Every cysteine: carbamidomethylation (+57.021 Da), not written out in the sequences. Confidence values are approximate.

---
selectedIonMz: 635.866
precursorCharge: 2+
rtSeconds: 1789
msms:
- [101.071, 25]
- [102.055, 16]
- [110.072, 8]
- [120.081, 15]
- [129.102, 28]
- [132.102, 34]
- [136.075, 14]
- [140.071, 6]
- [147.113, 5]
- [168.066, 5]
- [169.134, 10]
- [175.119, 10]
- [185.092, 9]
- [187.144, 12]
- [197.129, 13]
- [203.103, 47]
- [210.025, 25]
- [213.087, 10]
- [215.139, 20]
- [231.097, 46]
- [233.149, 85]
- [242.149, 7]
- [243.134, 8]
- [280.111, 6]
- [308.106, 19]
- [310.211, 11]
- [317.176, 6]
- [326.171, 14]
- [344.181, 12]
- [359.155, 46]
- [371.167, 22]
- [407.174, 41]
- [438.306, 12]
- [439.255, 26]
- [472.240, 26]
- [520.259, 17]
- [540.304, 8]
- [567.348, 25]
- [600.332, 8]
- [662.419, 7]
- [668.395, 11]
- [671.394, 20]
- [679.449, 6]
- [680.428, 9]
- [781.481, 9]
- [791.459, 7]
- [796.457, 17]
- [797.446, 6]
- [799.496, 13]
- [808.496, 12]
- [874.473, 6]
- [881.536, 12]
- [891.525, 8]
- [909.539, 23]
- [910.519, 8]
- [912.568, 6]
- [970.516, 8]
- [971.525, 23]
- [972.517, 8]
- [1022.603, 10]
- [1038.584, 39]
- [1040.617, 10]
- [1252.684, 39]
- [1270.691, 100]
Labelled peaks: 132.102 -> y1 +L | 233.149 -> y2 +T | 671.394 -> y6 | 799.496 -> y7 +K | 912.568 -> y8 +L | 1040.617 -> y9 +Q | 231.097 -> b2 +TE | 359.155 -> b3 +Q | 472.240 -> b4 +L | 600.332 -> b5 +K | 796.457 -> b7 +PV | 909.539 -> b8 +L | 1038.584 -> b9 +E | 215.139 -> y2-H2O | 344.181 -> y3-H2O | 781.481 -> y7-H2O | 213.087 -> b2-H2O | 891.525 -> b8-H2O | 203.103 -> a2 | 169.134 -> int(PV-CO) | 197.129 -> int(PV) | 242.149 -> int(QL) | 243.134 -> int(LE) | 310.211 -> int(PVL) | 438.306 -> int(LKPV) | 439.255 -> int(PVLE) | 540.304 -> int(PVLET) | 101.071 -> immonium Q | 102.055 -> immonium E
Best match: TEQLKPVLETL - almost certain, 99%
Mods: none; Formula: C57H99N13O19; Calculated monoisotopic mass: 1269.7180 Da; Matched intensity: 52%; Cleavages seen: 8 of 10; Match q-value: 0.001; From protein: Ribosomal protein L13, putative (ACA1_315760, L8HCV0); Position in protein: 189-199; Precursor neutral mass: 1269.717 Da; Specificity: one end was not made by the enzyme; Order not fixed by the main ion series: T1-E2, P6-V7

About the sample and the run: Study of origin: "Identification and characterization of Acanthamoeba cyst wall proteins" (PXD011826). Sample: Acanthamoeba castellanii str. Neff. The sample: strain: Neff; material: purified mature cyst walls. The sample was digested using trypsin.